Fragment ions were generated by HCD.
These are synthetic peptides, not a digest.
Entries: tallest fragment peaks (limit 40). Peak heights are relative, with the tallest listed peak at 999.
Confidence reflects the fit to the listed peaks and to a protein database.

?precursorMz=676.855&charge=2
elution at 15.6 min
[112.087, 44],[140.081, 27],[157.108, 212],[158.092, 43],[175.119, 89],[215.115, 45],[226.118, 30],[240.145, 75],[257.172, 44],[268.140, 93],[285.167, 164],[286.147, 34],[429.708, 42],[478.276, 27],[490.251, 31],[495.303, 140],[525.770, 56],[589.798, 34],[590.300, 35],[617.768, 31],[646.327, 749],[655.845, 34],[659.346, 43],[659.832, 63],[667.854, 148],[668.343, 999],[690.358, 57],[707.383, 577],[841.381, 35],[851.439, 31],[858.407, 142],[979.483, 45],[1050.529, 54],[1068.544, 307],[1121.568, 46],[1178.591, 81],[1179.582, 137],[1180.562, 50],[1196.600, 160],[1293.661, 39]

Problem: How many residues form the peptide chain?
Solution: It has 13 residues.

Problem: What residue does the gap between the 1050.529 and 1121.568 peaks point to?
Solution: Here the gap is 71.039, a match for alanine (A) with its residue mass of 71.037.

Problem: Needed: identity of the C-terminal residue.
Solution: The residue is arginine (R).

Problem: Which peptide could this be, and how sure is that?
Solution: RQPLPDSGQAAGR [secure]

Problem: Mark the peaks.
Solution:
- imm. R-NH3, 112.087
- y1-H2O, 157.108
- y1-NH3, 158.092
- y1, 175.119
- y2-NH3, 215.115
- internal QP, 226.118
- a2, 257.172
- b2-NH3, 268.140
- b2, 285.167
- y3-NH3, 286.147
- y9++, 429.708
- b4-NH3, 478.276
- b9++, 490.251
- b4, 495.303
- b10++, 525.770
- b12++, 589.798
- b12++ iso1, 590.300
- y7, 646.327
- precursor-H2O++, 667.854
- precursor-NH3++, 668.343
- b6-NH3, 690.358
- b6, 707.383
- y9-NH3, 841.381
- b8, 851.439
- y9, 858.407
- b10, 1050.529
- y11, 1068.544
- b11, 1121.568
- b12, 1178.591
- y12-NH3, 1179.582
- y12, 1196.600